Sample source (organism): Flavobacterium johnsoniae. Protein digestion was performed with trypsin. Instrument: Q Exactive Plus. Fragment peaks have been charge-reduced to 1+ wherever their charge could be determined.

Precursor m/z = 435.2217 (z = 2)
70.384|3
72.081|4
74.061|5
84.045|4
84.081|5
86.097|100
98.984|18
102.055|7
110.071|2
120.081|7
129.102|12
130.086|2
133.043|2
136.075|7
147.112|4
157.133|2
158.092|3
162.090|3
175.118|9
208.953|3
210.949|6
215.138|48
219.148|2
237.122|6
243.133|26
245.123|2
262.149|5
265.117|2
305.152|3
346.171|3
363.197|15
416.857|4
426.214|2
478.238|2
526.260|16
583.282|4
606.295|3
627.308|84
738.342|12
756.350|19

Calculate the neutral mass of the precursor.
It comes to 868.429 Da, via (m/z − 1.00728) × 2.

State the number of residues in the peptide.
The peptide is 7 residues long.

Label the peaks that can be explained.
175.118 y1 +R | 262.149 y2 +S | 363.197 y3 +T | 526.260 y4 +Y | 627.308 y5 +T | 756.350 y6 +E | 243.133 b2 +LE | 158.092 y1-NH3 | 245.123 y2-NH3 | 346.171 y3-NH3 | 305.152 y5-H2O^2 | 738.342 y6-H2O | 215.138 a2 | 426.214 prec-H2O^2 | 237.122 internal TY-CO | 265.117 internal TY | 74.061 imm. T | 84.045 imm. E-H2O | 86.097 imm. L/I | 102.055 imm. E | 136.075 imm. Y

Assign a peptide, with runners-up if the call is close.
LETYTSR - 0.99

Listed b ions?
b2.